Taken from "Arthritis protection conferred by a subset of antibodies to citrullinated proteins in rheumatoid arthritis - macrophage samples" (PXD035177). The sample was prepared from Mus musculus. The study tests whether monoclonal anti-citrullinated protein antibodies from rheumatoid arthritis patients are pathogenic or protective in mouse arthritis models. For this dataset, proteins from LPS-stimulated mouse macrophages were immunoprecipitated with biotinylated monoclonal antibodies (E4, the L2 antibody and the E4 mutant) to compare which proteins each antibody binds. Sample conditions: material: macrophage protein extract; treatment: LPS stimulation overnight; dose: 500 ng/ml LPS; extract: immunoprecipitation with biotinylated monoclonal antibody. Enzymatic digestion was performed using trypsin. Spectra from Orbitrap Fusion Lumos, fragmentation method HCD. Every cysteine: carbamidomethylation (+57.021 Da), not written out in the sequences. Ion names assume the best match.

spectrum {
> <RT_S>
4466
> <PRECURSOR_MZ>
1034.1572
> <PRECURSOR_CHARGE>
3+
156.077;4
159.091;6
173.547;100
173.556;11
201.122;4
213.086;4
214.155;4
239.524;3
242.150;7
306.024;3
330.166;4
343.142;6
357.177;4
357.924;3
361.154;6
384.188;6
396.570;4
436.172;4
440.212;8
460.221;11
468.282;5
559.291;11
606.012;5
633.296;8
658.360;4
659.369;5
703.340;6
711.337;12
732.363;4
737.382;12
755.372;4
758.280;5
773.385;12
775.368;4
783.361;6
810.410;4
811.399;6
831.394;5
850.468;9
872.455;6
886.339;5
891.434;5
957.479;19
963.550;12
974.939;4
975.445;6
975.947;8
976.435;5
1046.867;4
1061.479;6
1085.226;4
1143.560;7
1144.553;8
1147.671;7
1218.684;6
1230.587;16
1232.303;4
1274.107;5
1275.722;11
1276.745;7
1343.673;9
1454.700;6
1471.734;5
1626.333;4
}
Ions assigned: y1 (156.08), y3 (384.19), y6 (711.34), y7 (810.41), y8 (957.48), y9 (1143.56), y10 (1230.59), y11 (1343.67), y12 (1471.73), b2 (201.12), b3 (361.15), b4 (460.22), b5 (559.29), b6 (658.36), b7 (773.39), b8 (872.46), y12-NH3 (1454.70), b3-H2O (343.14), b7-H2O (755.37), int PDVQ (440.21), imm W (159.09)
Sequences that fit:
  VTCVVVDVSEDDPDVQISWFVNNVEVH, 0.99
Molecular formula: C136H206N34O47S | Precursor error: +0.1 ppm | Intensity explained: 33% | Bonds covered: 16 of 26 | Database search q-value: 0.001